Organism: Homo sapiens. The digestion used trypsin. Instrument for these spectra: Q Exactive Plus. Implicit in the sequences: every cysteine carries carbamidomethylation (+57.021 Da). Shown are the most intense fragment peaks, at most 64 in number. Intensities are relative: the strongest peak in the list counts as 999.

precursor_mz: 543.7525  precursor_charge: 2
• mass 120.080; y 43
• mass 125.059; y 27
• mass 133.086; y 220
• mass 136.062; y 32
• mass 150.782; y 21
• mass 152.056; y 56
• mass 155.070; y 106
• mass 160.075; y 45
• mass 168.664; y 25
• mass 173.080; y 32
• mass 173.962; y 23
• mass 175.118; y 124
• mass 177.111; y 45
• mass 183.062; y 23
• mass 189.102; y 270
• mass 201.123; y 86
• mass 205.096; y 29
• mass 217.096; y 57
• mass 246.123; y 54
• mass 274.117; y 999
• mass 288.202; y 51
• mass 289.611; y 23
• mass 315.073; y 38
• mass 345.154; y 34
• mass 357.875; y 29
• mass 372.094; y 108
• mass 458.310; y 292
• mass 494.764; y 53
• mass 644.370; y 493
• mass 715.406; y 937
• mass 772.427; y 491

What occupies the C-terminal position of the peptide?
Arginine (R)

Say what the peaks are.
- 175.118: y1
- 288.202: y2
- 458.310: y4
- 644.370: y6
- 715.406: y7
- 772.427: y8
- 315.073: b2
- 372.094: b3
- 217.096: b2-98
- 274.117: b3-98
- 345.154: b4-98
- 494.764: precursor-98^2
- 205.096: internal-FG
- 120.080: F immonium

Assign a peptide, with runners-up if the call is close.
S[Phospho]FGAGEGLLR
Match confidence: 99%

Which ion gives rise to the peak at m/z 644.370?
The peak at m/z 644.370 is y6: the last 6 residues (GEGLLR), charge 1+.

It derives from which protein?
Rho guanine nucleotide exchange factor 17 (ARHGEF17, Q96PE2), residues 420 to 429.